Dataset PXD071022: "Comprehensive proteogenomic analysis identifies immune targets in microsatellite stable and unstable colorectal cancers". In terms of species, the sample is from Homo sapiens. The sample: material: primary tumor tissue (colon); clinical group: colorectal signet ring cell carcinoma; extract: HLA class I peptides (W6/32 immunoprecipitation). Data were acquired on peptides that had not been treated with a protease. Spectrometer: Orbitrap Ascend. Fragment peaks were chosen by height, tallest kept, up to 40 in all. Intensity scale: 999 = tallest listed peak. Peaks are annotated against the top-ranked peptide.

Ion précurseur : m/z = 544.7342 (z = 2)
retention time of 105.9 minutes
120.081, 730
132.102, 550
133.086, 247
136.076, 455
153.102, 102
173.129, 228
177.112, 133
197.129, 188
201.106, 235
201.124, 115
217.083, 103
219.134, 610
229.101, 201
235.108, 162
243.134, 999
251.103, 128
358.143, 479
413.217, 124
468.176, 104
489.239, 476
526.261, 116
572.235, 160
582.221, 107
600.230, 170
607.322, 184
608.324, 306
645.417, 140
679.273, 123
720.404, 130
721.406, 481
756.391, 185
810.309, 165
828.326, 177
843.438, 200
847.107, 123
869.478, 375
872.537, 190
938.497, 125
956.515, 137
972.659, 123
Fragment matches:
mz,ion
132.102,y(1) +L
489.239,y(4) +PME
251.103,b(2) +YS
600.230,b(5) +DSF
828.326,b(7) +PM
243.134,y(2)-H2O
582.221,b(5)-H2O
679.273,b(6)-H2O
810.309,b(7)-H2O
572.235,a(5)
201.106,int PM-CO
229.101,int PM
235.108,int SF
358.143,int PME
120.081,imm. F
136.076,imm. Y
Candidates, best first:
1) YSDSFPMEL, probability 99%
Elemental formula: C49H69N9O17S
Calculated monoisotopic mass: 1087.4532 Da
Mass error: +0.6 ppm
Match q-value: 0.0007
From protein: Signal transducer and activator of transcription 3 (STAT3, P40763)
Precursor neutral mass: 1087.454 Da